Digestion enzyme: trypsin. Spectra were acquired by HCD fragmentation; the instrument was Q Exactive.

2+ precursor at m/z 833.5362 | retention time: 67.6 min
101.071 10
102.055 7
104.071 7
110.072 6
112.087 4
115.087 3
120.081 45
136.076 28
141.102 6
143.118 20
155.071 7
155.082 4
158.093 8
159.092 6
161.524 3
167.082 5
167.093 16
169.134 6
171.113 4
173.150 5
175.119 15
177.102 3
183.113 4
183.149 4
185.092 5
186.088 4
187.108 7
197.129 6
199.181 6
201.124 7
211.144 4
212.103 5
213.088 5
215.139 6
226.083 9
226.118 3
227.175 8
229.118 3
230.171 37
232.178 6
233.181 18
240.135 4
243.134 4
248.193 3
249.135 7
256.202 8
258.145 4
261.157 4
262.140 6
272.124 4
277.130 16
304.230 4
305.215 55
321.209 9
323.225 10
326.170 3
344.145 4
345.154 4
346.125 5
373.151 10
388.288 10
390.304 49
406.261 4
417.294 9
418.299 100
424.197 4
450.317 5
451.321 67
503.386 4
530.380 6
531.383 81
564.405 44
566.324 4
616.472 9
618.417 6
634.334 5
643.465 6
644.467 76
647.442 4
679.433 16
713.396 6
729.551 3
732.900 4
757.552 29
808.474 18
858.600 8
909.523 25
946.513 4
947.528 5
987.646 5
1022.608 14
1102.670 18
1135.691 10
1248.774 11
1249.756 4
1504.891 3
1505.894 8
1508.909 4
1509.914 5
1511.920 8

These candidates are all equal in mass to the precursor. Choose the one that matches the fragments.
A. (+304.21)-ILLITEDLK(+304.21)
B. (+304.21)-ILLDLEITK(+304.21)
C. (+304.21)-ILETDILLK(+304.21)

It is A, (+304.21)-ILLITEDLK(+304.21).

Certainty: firm, 99%
Marked peaks:
- b1, 418.299
- b2, 531.383
- b3, 644.467
- y1, 451.321
- tag ion, 305.215
- a1, 390.304
- y2, 564.405
- b4, 757.552
- y5, 909.523
- b7, 1102.670
- y4, 808.474
- y3, 679.433
- y6, 1022.608
- y8, 1248.774
- y7, 1135.691
- a3, 616.472
- b5, 858.600
- int LL, 227.175
- int DL-CO, 201.124
- Imm-E, 102.055
- int LL-CO, 199.181
- int IT, 215.139
- int IT-H2O, 197.129
- int TED, 346.125
- b6, 987.646
- a2, 503.386
- int DL, 229.118